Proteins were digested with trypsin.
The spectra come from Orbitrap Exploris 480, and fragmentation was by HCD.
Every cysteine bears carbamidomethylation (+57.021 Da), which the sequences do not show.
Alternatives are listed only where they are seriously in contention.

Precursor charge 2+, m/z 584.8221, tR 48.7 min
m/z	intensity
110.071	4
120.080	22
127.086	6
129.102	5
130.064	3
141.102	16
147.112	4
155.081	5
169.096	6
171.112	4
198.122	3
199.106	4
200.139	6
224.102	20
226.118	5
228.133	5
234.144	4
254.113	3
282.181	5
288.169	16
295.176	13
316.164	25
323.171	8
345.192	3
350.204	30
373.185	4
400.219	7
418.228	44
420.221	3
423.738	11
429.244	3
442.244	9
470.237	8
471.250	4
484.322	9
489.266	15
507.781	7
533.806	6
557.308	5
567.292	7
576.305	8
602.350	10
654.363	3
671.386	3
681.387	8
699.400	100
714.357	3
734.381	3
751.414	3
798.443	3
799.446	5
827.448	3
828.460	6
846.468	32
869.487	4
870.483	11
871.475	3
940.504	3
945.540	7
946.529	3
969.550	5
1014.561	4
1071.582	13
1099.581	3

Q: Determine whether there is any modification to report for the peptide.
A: The answer is yes: dehydration on S3.

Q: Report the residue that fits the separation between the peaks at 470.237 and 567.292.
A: A residue mass of 97.053, that of proline (P), matches the observed gap of 97.055.

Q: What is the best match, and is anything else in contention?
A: GPS[Dehydrated]VFPLAPSSK
Reliability: strong

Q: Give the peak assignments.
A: 120.08 [F immonium], 127.09 [a2], 129.10 [y1-18], 141.10 [S[Dehydrated]V-28 internal], 147.11 [y1], 155.08 [b2], 169.10 [S[Dehydrated]V internal], 224.10 [b3], 234.14 [y2], 282.18 [PLA internal], 295.18 [a4], 316.16 [S[Dehydrated]VF internal], 323.17 [b4], 350.20 [y7(2+)], 400.22 [y4-18], 418.23 [y4], 423.74 [y8(2+)], 442.24 [a5], 470.24 [b5], 471.25 [y5-18], 489.27 [y5], 507.78 [y10(2+)], 567.29 [b6], 576.31 [p-17(2+)], 602.35 [y6], 681.39 [y7-18], 699.40 [y7], 751.41 [b8], 828.46 [y8-18], 846.47 [y8], 945.54 [y9], 1014.56 [y10]

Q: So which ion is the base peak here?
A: m/z: 699.400 | Ion: y7 | Description: the last 7 residues (PLAPSSK), charge 1+

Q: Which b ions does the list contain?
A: b2, b3, b4, b5, b6 and b8.